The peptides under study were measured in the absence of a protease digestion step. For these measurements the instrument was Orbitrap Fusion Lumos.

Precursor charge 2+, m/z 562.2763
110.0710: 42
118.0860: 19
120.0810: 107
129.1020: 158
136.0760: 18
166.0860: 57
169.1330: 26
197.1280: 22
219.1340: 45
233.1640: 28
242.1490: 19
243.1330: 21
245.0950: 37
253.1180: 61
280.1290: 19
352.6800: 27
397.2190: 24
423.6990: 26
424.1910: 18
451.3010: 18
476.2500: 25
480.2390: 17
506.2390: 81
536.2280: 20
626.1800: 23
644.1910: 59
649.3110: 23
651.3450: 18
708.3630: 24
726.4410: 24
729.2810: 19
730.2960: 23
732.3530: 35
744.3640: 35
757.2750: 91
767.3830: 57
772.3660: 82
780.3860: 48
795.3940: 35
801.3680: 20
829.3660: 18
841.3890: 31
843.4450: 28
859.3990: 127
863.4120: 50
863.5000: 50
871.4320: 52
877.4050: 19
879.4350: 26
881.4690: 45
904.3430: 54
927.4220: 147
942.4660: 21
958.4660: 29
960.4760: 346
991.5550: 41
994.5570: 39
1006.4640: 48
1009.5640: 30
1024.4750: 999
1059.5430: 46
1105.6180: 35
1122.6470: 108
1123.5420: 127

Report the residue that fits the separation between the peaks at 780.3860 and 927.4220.
The gap amounts to 147.0360; the matching residue is methionine (M) with oxidation at residue mass 147.0354.

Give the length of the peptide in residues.
Number of residues: 9.

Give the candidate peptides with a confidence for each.
VPM(+15.99)ERELSF (prob. 99%)

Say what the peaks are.
120.0810 -> imm F, 166.0860 -> y1, 169.1330 -> a2, 197.1280 -> b2, 253.1180 -> y2, 651.3450 -> y5, 772.3660 -> int PM(+15.99)EREL, 780.3860 -> y6, 871.4320 -> b7, 927.4220 -> y7, 958.4660 -> b8, 960.4760 -> y8-CH4SO, 1006.4640 -> y8-H2O, 1024.4750 -> y8, 1123.5420 -> parent

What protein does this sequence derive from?
Glucose-6-phosphatase 3 (G6PC3, Q9BUM1, Homo sapiens), residues 190 to 198.

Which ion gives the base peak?
m/z 1024.4750 corresponds to y8, i.e. the last 8 residues (PMERELSF), charge 1+.

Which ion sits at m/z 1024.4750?
The signal at m/z 1024.4750 corresponds to y8, namely the last 8 residues (PMERELSF), charge 1+.